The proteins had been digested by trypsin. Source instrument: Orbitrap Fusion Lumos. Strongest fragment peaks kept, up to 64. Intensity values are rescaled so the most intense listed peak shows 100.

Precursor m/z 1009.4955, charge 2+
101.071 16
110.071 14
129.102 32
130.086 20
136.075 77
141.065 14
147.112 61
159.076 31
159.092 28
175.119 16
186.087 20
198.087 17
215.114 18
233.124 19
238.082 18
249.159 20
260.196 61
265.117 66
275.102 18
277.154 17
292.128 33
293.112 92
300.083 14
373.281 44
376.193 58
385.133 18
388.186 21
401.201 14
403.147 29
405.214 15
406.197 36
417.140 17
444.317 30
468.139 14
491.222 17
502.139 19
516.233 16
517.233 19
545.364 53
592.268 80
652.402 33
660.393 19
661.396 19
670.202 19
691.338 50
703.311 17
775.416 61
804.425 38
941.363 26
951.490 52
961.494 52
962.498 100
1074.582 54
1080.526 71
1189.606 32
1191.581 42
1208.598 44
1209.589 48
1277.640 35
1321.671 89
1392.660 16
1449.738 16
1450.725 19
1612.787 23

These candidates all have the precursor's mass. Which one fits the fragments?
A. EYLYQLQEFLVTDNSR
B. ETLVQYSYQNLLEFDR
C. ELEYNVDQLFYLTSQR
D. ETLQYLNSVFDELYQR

EYLYQLQEFLVTDNSR, choice A.

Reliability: very high, 99%
Matched peaks: [(101.071, "Q immonium"), (136.075, "Y immonium"), (175.119, "y1"), (249.159, "int. YL-CO"), (265.117, "a2"), (275.102, "b2-H2O"), (277.154, "int. YL"), (292.128, "int. YQ"), (293.112, "b2"), (376.193, "y3"), (388.186, "b3-H2O"), (405.214, "int. LYQ"), (406.197, "b3"), (491.222, "y4"), (592.268, "y5"), (691.338, "y6"), (804.425, "y7"), (951.490, "y8"), (1080.526, "y9"), (1191.581, "y10-NH3"), (1208.598, "y10"), (1321.671, "y11"), (1449.738, "y12"), (1612.787, "y13")]